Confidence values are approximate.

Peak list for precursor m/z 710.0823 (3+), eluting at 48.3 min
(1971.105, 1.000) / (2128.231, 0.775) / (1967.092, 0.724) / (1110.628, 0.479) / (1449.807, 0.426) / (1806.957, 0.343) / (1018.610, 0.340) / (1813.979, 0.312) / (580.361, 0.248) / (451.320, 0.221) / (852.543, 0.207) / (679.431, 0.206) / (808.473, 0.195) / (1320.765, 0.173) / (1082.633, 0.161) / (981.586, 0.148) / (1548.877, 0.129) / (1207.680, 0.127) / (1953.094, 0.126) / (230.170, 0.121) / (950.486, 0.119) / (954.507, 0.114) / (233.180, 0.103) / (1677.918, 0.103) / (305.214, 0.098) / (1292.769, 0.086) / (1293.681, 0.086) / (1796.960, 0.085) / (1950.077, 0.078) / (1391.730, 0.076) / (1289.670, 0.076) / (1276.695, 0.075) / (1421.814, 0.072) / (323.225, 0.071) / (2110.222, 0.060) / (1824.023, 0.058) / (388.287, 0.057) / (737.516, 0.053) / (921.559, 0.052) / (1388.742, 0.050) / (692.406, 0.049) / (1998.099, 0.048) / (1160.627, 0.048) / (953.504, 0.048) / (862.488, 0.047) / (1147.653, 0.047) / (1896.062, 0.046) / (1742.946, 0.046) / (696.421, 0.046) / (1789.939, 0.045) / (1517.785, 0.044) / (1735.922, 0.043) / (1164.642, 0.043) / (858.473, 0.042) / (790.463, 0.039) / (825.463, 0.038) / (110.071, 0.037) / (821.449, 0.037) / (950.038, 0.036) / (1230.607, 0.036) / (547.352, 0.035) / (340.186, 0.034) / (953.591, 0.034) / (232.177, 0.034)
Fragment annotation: 305.21 -> whole tag, 340.19 -> EPL internal, 451.32 -> y1, 580.36 -> y2, 679.43 -> y3, 737.52 -> b1, 790.46 -> y4-18, 808.47 -> y4, 852.54 -> b2, 921.56 -> y5, 953.59 -> a3, 981.59 -> b3, 1018.61 -> y6, 1082.63 -> a4, 1110.63 -> b4, 1147.65 -> y7, 1207.68 -> b5, 1276.70 -> y8, 1292.77 -> a6, 1320.77 -> b6, 1391.73 -> y9, 1421.81 -> a7, 1449.81 -> b7, 1548.88 -> b8, 1677.92 -> b9, 2128.23 -> precursor
Rank 1: [TMTpro]-K[TMTpro]DEEPLEVEK[TMTpro] [99%]
Theoretical neutral mass: 2127.2245 Da
Error: +0.3 ppm
Cleavages seen: 9 of 9
Measured neutral mass: 2127.225 Da
Order taken from the database: none

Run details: This one is from Rattus norvegicus. Sample conditions: material: hippocampus; time: aged (70 weeks old at start); tmt mix: ethanol gavage and water gavage rats; fraction: 18. For digestion, trypsin was used. Mass spectrometer used: Q Exactive HF.